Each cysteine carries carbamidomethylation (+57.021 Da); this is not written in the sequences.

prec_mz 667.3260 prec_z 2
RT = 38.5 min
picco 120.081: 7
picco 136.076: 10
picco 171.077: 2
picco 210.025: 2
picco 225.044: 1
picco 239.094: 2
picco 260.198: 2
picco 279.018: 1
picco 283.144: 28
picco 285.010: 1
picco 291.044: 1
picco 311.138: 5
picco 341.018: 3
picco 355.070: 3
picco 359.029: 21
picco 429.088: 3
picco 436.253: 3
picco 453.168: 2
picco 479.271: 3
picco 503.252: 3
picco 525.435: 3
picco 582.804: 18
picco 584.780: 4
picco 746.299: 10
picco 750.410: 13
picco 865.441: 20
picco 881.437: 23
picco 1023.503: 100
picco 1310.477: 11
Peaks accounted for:
260.198,y2 +IK
750.410,y7
865.441,y8 +D
1023.503,y10 +GT
311.138,b2 +FY
503.252,y10-18(2+)
584.780,y11-18(2+)
283.144,a2
120.081,immonium F
136.076,immonium Y
Best hit: FYGTDGNYGVIK (90%)
Mods: none | Elemental formula: C62H88N14O19 | Theoretical neutral mass: 1332.6350 Da | Precursor mass error: +1.8 ppm | Explained intensity: 63% | Protein match: Branched-chain amino acid ABC transporter,substrate-binding protein (livK, A0AAI8ZK40) | Location: 271-282

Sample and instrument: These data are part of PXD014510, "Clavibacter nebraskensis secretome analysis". Organism: Clavibacter nebraskensis NCPPB 2581. Conditions of this sample: material: bacterial secretome; strain: DOAB232 (weakly aggressive); medium: tomato xylem sap (non-host). The proteins underwent trypsin digestion. Data acquired on Q Exactive.